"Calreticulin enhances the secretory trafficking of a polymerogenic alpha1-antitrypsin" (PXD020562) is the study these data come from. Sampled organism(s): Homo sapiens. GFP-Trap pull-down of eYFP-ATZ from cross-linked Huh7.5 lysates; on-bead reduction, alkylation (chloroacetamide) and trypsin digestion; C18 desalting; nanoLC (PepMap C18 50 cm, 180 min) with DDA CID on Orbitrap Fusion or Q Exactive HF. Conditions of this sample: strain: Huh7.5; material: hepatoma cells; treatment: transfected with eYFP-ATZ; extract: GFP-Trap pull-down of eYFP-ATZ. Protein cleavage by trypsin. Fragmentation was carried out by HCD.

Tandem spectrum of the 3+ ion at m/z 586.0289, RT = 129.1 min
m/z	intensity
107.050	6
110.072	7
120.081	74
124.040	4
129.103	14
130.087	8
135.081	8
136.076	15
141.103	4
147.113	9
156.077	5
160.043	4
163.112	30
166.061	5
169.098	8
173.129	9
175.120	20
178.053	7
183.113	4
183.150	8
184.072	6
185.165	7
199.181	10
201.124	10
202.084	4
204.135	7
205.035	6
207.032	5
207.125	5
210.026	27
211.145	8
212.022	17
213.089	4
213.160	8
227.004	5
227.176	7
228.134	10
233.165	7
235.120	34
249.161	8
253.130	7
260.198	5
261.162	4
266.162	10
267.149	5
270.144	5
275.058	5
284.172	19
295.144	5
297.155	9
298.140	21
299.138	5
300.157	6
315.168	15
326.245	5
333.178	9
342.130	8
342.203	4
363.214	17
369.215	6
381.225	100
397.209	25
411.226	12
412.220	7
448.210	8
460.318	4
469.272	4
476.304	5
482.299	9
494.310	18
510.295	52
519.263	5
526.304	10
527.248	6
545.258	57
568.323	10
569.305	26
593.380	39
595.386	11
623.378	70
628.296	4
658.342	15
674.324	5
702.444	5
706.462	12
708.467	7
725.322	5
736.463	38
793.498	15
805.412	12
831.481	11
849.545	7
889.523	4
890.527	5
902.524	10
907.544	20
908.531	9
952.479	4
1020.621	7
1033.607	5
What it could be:
1. IPAEVLILNSIVLPHK, 0.99
PTMs: none | Chemical formula: C83H142N20O21 | Precursor error: -0.6 ppm | Share of listed intensity explained: 48% | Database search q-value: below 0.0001 | Source protein: Mannose-1-phosphate guanylyltransferase regulatory subunit alpha (GMPPA, Q96IJ6) | Measured neutral mass: 1755.065 Da | Residues the ladder does not order: I1-P2, A3-E4
Fragment ions:
147.113,y1
284.172,y2
381.225,y3
494.310,y4
593.380,y5
706.462,y6
793.498,y7
907.544,y8
1020.621,y9
211.145,b2
411.226,b4
510.295,b5
623.378,b6
736.463,b7
849.545,b8
129.103,y1-H2O
130.087,y1-NH3
266.162,y2-H2O
267.149,y2-NH3
363.214,y3-H2O
889.523,y8-H2O
1033.607,b10-NH3
183.150,a2
482.299,a5
595.386,a6
708.467,a7
297.155,int(LNS-H2O)
298.140,int(PAE)
300.157,int(AEV)
315.168,int(LNS)
326.245,int(VLI)
342.203,int(EVL)
397.209,int(PAEV)
110.072,imm. H
Probable second peptide in the scan: YLGNATAIFFLPDEGK, charge 3, m/z 585.97; its peaks: y2 204.135, y3 333.178, y5 545.258, y6 658.342, y7 805.412, y8 952.479